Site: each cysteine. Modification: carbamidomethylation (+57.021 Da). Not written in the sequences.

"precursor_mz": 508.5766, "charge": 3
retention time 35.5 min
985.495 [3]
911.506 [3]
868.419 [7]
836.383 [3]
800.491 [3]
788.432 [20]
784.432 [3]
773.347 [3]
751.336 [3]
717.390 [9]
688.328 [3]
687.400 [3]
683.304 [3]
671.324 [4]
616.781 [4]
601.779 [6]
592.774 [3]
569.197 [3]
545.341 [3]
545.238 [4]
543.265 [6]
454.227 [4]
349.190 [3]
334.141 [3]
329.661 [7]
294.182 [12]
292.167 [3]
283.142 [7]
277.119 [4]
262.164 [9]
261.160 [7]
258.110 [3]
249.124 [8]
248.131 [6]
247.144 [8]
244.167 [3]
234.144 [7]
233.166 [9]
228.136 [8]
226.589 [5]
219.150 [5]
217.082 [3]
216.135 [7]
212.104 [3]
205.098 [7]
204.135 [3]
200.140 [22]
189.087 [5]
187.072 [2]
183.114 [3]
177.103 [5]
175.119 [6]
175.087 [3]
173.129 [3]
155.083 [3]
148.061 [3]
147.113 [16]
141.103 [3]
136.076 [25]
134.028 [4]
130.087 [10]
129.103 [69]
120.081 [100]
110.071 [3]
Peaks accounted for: none
Interpretation: unknown

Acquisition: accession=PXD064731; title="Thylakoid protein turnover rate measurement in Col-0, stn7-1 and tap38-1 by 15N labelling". This one is from Arabidopsis thaliana. Proteins were proteolysed with trypsin. Instrument = Orbitrap Exploris 240; fragmentation = HCD.